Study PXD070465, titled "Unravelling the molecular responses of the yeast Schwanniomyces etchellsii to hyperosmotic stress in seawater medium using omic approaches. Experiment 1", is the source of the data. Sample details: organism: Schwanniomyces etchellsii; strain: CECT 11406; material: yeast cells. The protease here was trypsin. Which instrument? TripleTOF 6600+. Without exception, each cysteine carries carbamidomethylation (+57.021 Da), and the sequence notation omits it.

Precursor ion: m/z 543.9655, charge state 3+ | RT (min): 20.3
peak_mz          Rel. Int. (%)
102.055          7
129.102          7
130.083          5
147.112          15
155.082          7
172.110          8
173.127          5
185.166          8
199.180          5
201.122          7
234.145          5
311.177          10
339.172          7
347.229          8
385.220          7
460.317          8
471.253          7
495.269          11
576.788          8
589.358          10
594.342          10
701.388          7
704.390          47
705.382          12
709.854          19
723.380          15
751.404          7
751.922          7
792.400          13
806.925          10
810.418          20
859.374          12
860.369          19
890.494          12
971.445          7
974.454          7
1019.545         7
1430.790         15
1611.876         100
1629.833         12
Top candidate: QAGVRVESVDELISK
How sure: confident
Mods: none
Theoretical neutral mass: 1628.8733 Da
Share of listed intensity explained: 46%
Cleavages seen: 10 of 14
Fragment matches:
* 102.055 = Imm-E
* 129.102 = y1-H2O
* 147.112 = y1
* 172.110 = a2
* 234.145 = y2
* 339.172 = b4-NH3
* 347.229 = y3
* 385.220 = internal-RVE
* 460.317 = y4
* 495.269 = b5-NH3
* 576.788 = b11-H2O^2
* 589.358 = y5
* 594.342 = b6-NH3
* 704.390 = y6
* 723.380 = b7-NH3
* 751.404 = y14^2
* 810.418 = b8-NH3
* 890.494 = y8
* 1019.545 = y9
* 1430.790 = y13